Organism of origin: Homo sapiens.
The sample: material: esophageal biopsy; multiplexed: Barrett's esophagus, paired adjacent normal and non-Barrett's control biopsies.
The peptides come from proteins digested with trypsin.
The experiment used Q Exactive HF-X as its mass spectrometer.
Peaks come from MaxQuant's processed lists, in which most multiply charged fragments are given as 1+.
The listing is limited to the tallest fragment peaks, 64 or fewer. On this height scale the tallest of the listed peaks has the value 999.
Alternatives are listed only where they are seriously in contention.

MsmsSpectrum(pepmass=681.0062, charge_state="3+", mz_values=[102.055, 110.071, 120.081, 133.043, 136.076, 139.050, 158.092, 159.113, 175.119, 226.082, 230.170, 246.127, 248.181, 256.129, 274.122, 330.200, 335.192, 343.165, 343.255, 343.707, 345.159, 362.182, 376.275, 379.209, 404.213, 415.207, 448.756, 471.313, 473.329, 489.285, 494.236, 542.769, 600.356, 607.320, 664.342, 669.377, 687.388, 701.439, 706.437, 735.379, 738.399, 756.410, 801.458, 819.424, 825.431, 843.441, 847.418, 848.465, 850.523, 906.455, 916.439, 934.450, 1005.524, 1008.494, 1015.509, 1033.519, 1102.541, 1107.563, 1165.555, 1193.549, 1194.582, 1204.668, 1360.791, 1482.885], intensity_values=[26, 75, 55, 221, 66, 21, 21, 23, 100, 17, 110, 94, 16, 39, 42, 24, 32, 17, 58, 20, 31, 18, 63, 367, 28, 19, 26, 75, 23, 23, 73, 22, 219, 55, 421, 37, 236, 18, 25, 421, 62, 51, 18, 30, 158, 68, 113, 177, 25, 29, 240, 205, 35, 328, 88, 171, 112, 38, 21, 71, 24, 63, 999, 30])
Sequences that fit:
  [TMT6plex]-LQESC[Carbamidomethyl]SVC[Carbamidomethyl]LAGLDGFR, 99%
Mods: a TMT 6/10/11-plex tag on the N-terminus, carbamidomethylation on C5 and carbamidomethylation on C8
Theoretical neutral mass: 2039.9971 Da
Mass error: -0.2 ppm
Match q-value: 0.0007
Protein: EMILIN-1 (EMILIN1, Q9Y6C2)
Protein positions: 298-313
Organism: Homo sapiens
Fragment ions: 102.055 = immonium E, 120.081 = immonium F, 133.043 = immonium C(cam), 158.092 = y1-NH3, 175.119 = y1, 230.170 = intact tag, 246.127 = internal C[Carbamidomethyl]L-CO, 274.122 = internal C[Carbamidomethyl]L, 343.255 = b1, 345.159 = internal C[Carbamidomethyl]LA, 362.182 = y3-NH3, 379.209 = y3, 471.313 = b2, 494.236 = y4, 600.356 = b3, 607.320 = y5, 664.342 = y6, 669.377 = b4-H2O, 687.388 = b4, 735.379 = y7, 819.424 = a5, 847.418 = b5, 848.465 = y8, 906.455 = a6, 916.439 = b6-H2O, 934.450 = b6, 1005.524 = a7, 1008.494 = y9, 1015.509 = b7-H2O, 1033.519 = b7, 1107.563 = y10, 1165.555 = a8, 1193.549 = b8